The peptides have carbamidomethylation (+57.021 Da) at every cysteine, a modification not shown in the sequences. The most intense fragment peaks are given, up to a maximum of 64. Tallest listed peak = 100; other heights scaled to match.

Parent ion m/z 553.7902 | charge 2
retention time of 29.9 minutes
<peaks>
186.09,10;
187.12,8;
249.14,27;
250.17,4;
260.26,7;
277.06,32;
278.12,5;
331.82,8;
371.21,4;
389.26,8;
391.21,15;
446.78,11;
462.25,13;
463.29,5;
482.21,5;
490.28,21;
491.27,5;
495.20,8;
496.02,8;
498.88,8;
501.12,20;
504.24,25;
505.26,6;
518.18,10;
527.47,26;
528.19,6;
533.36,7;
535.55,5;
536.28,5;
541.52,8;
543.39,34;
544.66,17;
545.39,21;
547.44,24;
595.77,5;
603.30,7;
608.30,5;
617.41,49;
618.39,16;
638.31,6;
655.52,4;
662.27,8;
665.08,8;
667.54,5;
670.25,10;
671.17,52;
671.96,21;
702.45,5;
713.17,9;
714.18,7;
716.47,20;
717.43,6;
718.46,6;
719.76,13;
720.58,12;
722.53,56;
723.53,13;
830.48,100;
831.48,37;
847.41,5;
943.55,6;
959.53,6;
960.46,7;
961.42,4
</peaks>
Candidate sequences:
1. FENVLDEIK (confidence 99%)
Modified residues: none; Formula: C50H79N11O17; Precursor mass error: +0.3 ppm; Backbone bonds with an ion: 8 of 8; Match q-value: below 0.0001
Peak labels:
- a_2, 249.14
- y_2, 260.26
- b_2, 277.06
- y_3-H2O, 371.21
- y_3, 389.26
- b_3, 391.21
- a_4, 462.25
- b_4, 490.28
- b_4 iso1, 491.27
- y_4, 504.24
- y_4 iso1, 505.26
- parent-H2O^2, 544.66
- b_5, 603.30
- y_5, 617.41
- y_5 iso1, 618.39
- y_6, 716.47
- y_6 iso1, 717.43
- b_6, 718.46
- y_7, 830.48
- y_7 iso1, 831.48
- b_7, 847.41
- b_8-NH3, 943.55
- y_8, 959.53
- b_8, 960.46
- b_8 iso1, 961.42

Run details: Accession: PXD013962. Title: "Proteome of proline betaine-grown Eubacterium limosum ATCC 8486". The sample under study is from Eubacterium limosum. Experimental condition: strain: ATCC 8486; material: cells; medium: defined medium with 50 mM proline betaine; treatment: growth substrate proline betaine. The protein sample was treated with trypsin for digestion. Source instrument: Orbitrap Fusion. The fragment scans are low resolution (about ±0.5 m/z).